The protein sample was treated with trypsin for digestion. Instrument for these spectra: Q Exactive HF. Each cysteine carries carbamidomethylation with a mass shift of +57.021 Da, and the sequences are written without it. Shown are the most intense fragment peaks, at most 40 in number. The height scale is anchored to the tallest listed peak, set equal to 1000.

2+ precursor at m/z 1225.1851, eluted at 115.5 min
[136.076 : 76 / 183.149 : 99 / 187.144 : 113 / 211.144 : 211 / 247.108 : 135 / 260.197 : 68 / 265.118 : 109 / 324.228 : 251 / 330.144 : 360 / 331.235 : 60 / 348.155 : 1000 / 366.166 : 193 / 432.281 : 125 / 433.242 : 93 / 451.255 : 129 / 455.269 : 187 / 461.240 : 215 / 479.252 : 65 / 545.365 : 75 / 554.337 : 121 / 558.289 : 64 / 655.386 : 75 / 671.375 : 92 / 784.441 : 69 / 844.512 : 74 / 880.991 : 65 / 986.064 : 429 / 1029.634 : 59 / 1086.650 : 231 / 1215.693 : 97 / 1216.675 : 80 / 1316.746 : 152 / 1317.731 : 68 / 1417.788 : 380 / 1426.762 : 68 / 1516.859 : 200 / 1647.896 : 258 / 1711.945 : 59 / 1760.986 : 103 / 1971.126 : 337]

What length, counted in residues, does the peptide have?
It has 23 residues.

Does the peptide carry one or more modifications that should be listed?
No, nothing to report.

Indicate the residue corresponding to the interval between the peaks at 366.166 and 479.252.
Delta = 113.086; match: leucine or isoleucine (L/I) (residue mass 113.084).

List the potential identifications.
1) YTTIPIIMVTTEGGKAEVITALK (confident)

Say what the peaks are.
260.197  y2
331.235  y3
432.281  y4
545.365  y5
844.512  y8
1029.634  y10
1086.650  y11
1215.693  y12
1316.746  y13
1417.788  y14
1516.859  y15
1647.896  y16
1760.986  y17
880.991  y17²⁺
1971.126  y19
986.064  y19²⁺
265.118  b2
366.166  b3
479.252  b4
247.108  b2-H2O
348.155  b3-H2O
461.240  b4-H2O
558.289  b5-H2O
671.375  b6-H2O
451.255  a4
1216.675  precursor-NH3²⁺
183.149  internal IP-CO
211.144  internal IP
324.228  internal IPI
455.269  internal PIIM
554.337  internal PIIMV
655.386  internal PIIMVT
136.076  Imm-Y

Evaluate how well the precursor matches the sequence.
The theoretical m/z is 1225.1848, which gives an error of +0.3 ppm.

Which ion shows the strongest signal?
The ion at m/z 348.155 is b3-H2O, corresponding to the first 3 residues (YTT), charge 1+ after loss of water.